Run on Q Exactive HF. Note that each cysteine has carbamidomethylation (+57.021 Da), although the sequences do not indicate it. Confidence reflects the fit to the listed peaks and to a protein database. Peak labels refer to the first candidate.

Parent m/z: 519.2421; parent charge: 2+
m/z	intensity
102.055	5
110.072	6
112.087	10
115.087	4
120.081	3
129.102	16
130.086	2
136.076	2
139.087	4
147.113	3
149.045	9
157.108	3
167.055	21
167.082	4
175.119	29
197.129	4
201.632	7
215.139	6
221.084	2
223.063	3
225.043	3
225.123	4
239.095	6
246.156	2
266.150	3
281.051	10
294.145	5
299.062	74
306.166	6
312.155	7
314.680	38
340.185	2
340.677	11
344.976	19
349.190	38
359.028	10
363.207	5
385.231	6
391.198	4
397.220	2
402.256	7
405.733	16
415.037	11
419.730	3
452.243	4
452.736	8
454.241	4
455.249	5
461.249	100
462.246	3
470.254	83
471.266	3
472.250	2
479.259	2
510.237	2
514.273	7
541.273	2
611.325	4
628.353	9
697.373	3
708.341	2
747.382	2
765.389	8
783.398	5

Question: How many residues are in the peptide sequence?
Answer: The peptide has 8 residues.

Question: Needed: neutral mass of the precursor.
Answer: 1036.470 Da. Working: subtract the proton mass 1.00728 from the m/z, then multiply by 2.

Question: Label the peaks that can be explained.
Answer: y1+ = 175.119; y3+ = 402.256; y5+ = 628.353; y5++ = 314.680; y1-H2O+ = 157.108; y3-NH3+ = 385.231; y4-NH3+ = 514.273; y5-NH3+ = 611.325; y5-NH3++ = 306.166; y6-H3PO4+ = 697.373; y6-H3PO4++ = 349.190; y7-H3PO4++ = 405.733; b2-H2O+ = 225.123; b3-H3PO4+ = 312.155; b7-H3PO4+ = 765.389; a1+ = 102.055; a2+ = 215.139; prec-H3PO4++ = 470.254; prec-H2O++ = 510.237; internal-PEAR = 454.241; imm R-NH3 = 112.087

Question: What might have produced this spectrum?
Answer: ELS(ph)PEARR (confidence 99%)

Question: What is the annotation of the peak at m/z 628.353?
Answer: The peak at m/z 628.353 belongs to y5+, i.e. the last 5 residues (PEARR), charge 1+.

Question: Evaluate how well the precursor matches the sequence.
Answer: Error in ppm: -0.6 (calculated m/z 519.2424).